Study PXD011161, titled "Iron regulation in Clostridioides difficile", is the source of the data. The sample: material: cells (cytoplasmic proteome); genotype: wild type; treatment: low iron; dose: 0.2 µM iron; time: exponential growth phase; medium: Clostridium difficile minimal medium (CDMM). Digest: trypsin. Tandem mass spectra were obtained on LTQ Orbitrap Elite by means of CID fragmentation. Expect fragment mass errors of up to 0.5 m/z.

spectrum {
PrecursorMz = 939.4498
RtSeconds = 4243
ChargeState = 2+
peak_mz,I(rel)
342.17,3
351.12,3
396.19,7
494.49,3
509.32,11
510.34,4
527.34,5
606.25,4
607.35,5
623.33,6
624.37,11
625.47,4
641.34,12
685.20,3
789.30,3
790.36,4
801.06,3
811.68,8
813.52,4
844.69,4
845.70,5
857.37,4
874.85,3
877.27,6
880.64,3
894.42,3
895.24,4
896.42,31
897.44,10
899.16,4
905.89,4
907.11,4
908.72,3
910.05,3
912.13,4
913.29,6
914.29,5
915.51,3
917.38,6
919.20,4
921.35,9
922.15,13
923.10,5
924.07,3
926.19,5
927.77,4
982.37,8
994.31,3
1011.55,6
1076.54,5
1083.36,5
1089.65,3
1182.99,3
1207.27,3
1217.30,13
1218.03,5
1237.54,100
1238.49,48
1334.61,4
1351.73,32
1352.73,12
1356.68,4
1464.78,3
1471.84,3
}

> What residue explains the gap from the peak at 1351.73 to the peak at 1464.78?
Peak-to-peak difference 113.05; matches leucine or isoleucine (L/I), residue mass 113.08.

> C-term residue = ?
Lysine, symbol K.

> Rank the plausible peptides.
1. EGINLNPEDPNYDLFK - firm

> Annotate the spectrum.
ion	m/z
y10+	1237.54
y10+ M+1	1238.49
y11+	1351.73
y7+	896.42
y11+ M+1	1352.73
b6+	641.34
b5-H2O+	509.32
b6-NH3+	624.37
y7+ M+1	897.44
b9+	982.37
b4-H2O+	396.19
y8+	1011.55
b6-H2O+	623.33
b5+	527.34
y11-NH3+	1334.61
b6-NH3+ M+1	625.47
b12+	1356.68
y12+	1464.78
y5+	685.20
b13+	1471.84

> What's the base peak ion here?
The peak at m/z 1237.54 is assigned to y10+, which represents the last 10 residues (PEDPNYDLFK), charge 1+.